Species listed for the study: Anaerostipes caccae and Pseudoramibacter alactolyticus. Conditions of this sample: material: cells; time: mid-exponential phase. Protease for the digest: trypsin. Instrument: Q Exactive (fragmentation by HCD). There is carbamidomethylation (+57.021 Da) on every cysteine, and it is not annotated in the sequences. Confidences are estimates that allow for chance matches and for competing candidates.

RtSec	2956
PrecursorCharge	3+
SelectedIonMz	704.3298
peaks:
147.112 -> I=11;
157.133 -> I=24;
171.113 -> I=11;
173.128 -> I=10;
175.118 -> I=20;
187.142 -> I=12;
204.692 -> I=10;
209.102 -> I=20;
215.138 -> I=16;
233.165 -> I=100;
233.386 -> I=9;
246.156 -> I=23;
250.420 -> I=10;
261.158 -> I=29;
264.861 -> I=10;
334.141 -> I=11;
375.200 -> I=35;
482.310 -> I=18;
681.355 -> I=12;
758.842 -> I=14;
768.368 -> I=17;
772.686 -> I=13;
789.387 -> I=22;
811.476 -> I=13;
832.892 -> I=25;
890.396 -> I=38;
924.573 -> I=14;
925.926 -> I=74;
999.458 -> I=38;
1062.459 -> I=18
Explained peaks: 233.165 a2 | 925.926 y15^2 | 999.458 y16^2 | 890.396 y14^2 | 375.200 y3 | 261.158 b2 | 832.892 y13^2 | 246.156 y2 | 789.387 b7 | 175.118 y1 | 768.368 y12^2 | 334.141 internal FAD
Candidates: {"LFADEVNFDRDWIDEAR": "99%"}
Mods: none
Calculated mass: 2109.9756 Da
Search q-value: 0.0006
Protein: Metallo-beta-lactamase domain protein (HMP0721_1531, E6MHP6)
Taxon: Pseudoramibacter alactolyticus
Observed mass: 2109.968 Da
Order not shown by the fragments: V6-N7, F8-D14